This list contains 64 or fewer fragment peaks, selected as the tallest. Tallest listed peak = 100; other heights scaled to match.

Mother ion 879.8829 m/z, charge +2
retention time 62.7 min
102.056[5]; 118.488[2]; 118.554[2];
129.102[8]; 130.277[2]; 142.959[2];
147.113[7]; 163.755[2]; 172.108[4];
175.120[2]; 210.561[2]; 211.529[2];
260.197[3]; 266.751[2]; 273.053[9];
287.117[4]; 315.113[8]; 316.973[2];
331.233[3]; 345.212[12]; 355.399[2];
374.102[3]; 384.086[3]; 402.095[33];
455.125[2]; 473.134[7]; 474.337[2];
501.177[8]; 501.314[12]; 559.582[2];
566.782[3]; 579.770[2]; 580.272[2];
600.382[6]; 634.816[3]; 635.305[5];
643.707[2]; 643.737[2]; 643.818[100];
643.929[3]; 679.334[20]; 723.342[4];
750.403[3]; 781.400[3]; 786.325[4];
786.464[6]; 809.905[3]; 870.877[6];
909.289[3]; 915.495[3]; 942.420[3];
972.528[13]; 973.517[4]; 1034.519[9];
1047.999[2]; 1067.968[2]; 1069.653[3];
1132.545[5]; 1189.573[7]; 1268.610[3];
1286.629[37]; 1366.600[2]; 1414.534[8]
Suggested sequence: C(pyrocam)EEAPGC(cam)GEWVRPTK
Estimated probability: 75%
Lower-ranked matches: none
Annotation: 643.818 (y11++); 1286.629 (y11); 402.095 (b3); 679.334 (y12++); 972.528 (y8); 345.212 (y3); 501.314 (y4); 273.053 (b2); 129.102 (y1-H2O); 1414.534 (b12); 501.177 (internal PGC(cam)GE); 315.113 (internal PGC(cam)); 473.134 (b4); 1189.573 (y10); 147.113 (y1); 600.382 (y5); 786.464 (y6); 870.877 (p-H2O++); 1132.545 (y9); 102.056 (imm. E); 635.305 (y11-NH3++); 374.102 (a3); 566.782 (y9++); 634.816 (y11-H2O++); 384.086 (b3-H2O); 1268.610 (y11-H2O); 915.495 (y7); 455.125 (b4-H2O)

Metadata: Derived from Marchantia polymorpha. Recorded for this sample: run type: fraction series; material: thallus with rhizoids; pooled conditions: Tak-1, Tak-2, Mpfer-1, Mpmri-1; extract: strong cation exchange fractionation; fraction: SCX fraction 7. Protease used: trypsin. The instrument was Q Exactive Plus, and the fragmentation method was HCD.